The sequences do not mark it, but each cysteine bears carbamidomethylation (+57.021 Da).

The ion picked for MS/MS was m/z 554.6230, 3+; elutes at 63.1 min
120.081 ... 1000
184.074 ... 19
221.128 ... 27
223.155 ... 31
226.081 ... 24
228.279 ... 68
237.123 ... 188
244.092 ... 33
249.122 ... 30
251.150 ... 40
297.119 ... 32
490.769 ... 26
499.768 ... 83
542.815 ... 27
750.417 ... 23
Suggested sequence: HLKELETFLNEAFA, probability 0.90
PTMs: none; Molecular formula: C77H116N18O23; Calculated mass: 1660.8461 Da; Precursor error: +0.7 ppm; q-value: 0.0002; Species: Caulobacter vibrioides; Precursor neutral mass: 1660.847 Da; Order not fixed by the main ion series: H1-L2, K3-E6, T7-F8, L9-A12, F13-A14
Peak assignments:
120.081 imm(F)
221.128 internal-TF-CO
223.155 a2
226.081 internal-NE-H2O
237.123 y2
244.092 internal-NE
249.122 internal-TF
251.150 b2
490.769 b8-H2O²⁺
499.768 b8²⁺
750.417 b6

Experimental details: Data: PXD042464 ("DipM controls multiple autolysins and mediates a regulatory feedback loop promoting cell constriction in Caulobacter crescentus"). The specimen is from Caulobacter vibrioides. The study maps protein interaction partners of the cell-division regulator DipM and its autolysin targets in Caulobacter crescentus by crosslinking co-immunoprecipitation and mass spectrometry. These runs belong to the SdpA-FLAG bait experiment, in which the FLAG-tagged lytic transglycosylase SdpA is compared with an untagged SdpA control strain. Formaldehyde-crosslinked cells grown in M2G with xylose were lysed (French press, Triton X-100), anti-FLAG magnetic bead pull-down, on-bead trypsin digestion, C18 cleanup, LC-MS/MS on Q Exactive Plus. Sample conditions: strain: NA1000 derivative; material: cells; extract: anti-FLAG co-immunoprecipitation after formaldehyde crosslinking. The protein sample was treated with trypsin for digestion. Instrument = Q Exactive Plus; fragmentation = HCD.